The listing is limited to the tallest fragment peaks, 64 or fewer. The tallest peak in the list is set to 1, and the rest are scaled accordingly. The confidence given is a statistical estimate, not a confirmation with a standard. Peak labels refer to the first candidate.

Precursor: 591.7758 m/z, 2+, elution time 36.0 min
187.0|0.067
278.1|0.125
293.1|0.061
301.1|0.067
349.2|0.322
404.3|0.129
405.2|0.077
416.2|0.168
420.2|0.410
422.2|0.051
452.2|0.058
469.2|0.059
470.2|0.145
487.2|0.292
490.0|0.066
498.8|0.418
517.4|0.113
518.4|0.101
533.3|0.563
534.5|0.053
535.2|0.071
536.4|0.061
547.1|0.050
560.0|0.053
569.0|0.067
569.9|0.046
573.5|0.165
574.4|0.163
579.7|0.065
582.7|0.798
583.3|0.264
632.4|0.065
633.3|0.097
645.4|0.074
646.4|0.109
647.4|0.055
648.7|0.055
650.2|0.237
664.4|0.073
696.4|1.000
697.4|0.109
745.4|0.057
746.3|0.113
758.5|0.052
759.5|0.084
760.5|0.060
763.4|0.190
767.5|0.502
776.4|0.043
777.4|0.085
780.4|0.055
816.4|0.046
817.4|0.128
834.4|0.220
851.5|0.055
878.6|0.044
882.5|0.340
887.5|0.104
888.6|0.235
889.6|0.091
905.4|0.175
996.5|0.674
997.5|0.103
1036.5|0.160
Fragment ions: 187.0 = b2; 278.1 = y2; 301.1 = b3; 349.2 = y3; 416.2 = b4; 420.2 = y4; 469.2 = b5-H2O; 470.2 = b5-NH3; 487.2 = b5; 498.8 = y9++; 533.3 = y5; 534.5 = y5 isotope; 582.7 = precursor-H2O++; 633.3 = b6-NH3; 650.2 = b6; 696.4 = y6; 697.4 = y6 isotope; 745.4 = b7-H2O; 746.3 = b7-NH3; 763.4 = b7; 767.5 = y7; 816.4 = b8-H2O; 817.4 = b8-NH3; 834.4 = b8; 882.5 = y8; 905.4 = b9; 996.5 = y9; 997.5 = y9 isotope; 1036.5 = b10
Call: GENDAYLAAMK
ID confidence: 99%
Runners-up: none in contention
Elemental formula: C50H79N13O18S; Theoretical neutral mass: 1181.5387 Da; Precursor error: -1.4 ppm; Cleavages seen: 9 of 10; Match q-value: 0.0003; Neutral mass: 1181.537 Da; Order not fixed by the main ion series: G1-E2

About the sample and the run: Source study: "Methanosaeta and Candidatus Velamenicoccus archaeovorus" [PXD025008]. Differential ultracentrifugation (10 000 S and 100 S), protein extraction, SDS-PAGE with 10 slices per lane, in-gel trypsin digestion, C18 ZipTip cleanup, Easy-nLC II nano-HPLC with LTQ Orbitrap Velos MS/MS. The sample: run type: fraction series; organism: Methanosaeta and Candidatus Velamenicoccus archaeovorus (enrichment culture); material: cells; medium: methanogenic medium with limonene as carbon source; fraction: gel slice 10. The protease used was trypsin. Note that the data were acquired on LTQ Orbitrap Velos with CID fragmentation. MS2 resolution: low (0.5 m/z tolerance).